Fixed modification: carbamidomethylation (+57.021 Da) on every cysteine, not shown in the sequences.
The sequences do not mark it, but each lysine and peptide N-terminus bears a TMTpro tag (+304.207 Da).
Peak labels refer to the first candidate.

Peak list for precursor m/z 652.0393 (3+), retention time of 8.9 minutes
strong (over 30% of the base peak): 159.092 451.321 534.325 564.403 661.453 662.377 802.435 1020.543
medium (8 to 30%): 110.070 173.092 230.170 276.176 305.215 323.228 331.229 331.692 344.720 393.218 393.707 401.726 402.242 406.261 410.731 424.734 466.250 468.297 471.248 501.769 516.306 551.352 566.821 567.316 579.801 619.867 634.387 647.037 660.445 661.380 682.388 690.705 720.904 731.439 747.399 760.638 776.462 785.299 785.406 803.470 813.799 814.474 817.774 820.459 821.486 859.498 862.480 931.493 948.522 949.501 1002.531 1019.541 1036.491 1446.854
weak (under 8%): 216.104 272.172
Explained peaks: 159.092 -> imm. W; 173.092 -> int TA; 305.215 -> cleaved tag; 331.229 -> y3 2+; 406.261 -> b1; 451.321 -> y1; 516.306 -> b2-H2O; 534.325 -> b2; 564.403 -> y2; 634.387 -> a3; 661.453 -> y3; 662.377 -> b3; 803.470 -> y4-H2O; 821.486 -> y4; 931.493 -> b5-H2O; 949.501 -> b5; 1002.531 -> b6-H2O; 1020.543 -> b6
Assignment: TQQWTAICPLK, probability 99%
Molecular formula: C76[13C]14H146N18[15N]4O23S | Monoisotopic mass: 1953.1003 Da | Precursor mass error: -2.2 ppm | Matched intensity: 48% | Bond coverage: 9 of 10 | Species: Homo sapiens | Measured neutral mass: 1953.096 Da | Residues the ladder does not order: W4-T5

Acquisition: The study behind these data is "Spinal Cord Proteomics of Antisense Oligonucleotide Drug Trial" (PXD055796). Sample origin: Homo sapiens. Recorded for this sample: run type: fraction series; material: spinal cord tissue; extract: high-pH reversed-phase peptide fraction; fraction: 23. Proteolysis was carried out with trypsin. Spectra were acquired by HCD fragmentation; the instrument was Orbitrap Astral.